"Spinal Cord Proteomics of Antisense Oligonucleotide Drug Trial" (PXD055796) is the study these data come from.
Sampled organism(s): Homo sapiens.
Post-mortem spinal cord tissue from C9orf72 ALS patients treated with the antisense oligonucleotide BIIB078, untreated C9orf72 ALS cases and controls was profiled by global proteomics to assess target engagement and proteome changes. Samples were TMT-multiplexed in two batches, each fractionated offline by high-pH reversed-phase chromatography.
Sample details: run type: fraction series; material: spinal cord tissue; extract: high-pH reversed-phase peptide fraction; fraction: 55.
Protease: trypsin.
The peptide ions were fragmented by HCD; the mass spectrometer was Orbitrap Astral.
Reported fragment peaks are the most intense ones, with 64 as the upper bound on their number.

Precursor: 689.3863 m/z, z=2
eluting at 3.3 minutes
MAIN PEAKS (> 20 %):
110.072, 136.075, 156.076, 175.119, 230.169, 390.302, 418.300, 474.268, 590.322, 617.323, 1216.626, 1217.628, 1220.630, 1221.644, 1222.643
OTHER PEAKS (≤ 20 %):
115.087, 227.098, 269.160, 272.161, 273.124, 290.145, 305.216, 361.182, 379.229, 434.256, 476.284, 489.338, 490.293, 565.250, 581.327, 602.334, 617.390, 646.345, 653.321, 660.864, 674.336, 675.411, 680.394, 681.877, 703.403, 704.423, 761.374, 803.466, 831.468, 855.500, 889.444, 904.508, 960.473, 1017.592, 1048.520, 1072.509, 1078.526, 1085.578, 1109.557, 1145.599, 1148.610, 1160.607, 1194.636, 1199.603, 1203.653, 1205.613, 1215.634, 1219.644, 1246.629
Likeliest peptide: (tmtpro)-IAQSAELADR
P(correct): 0.99
Other possibilities: none
Modifications: a TMTpro tag on the N-terminus | Molecular formula: C52[13C]7H101N15[15N]2O20 | Monoisotopic mass: 1376.7584 Da | Mass error: -0.3 ppm | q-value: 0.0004 | From protein: Microtubule-actin cross-linking factor 1, isoforms 6/7 (MACF1, O94854) | Protein positions: 1538-1547 | Order not shown by the fragments: A5-E6
Fragment ions:
y1: 175.119
y2-NH3: 273.124
y2: 290.145
cleaved tag: 305.216
y3: 361.182
a1: 390.302
b1: 418.300
y4: 474.268
b2: 489.338
b3: 617.390
y6: 674.336
precursor-H2O++: 680.394
b4: 704.423
y7: 761.374
y8: 889.444
b6: 904.508
y9: 960.473
b7: 1017.592
b9: 1203.653